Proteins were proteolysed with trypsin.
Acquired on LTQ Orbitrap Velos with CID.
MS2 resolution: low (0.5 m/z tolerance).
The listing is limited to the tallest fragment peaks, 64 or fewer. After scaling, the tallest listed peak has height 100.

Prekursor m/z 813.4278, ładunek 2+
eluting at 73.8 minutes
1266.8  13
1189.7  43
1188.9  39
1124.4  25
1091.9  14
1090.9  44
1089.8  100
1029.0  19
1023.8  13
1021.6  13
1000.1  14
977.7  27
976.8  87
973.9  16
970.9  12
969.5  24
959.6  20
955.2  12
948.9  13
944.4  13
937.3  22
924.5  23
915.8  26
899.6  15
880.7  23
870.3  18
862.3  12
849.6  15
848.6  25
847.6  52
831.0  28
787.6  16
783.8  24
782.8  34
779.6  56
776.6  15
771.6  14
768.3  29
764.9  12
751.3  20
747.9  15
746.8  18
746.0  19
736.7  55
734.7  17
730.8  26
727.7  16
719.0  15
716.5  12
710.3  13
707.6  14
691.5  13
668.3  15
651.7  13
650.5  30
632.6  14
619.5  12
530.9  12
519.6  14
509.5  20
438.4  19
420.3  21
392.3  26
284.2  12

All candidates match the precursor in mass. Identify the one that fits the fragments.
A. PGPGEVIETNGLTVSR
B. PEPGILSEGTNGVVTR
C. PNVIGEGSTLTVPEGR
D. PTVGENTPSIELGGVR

PGPGEVIETNGLTVSR, choice A.

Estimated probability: 99%
Peak annotations: b5-H2O (420.3) | b5 (438.4) | a6 (509.5) | y6 or b7-H2O (632.6) | b7 (650.5) | b7 isotope (651.7) | y14++ (736.7) | b8 (779.6) | y8 (847.6) | y8 isotope (848.6) | b9 (880.7) | y9 (976.8) | y9 isotope (977.7) | y10 (1089.8) | y10 isotope (1090.9) | y11 (1188.9)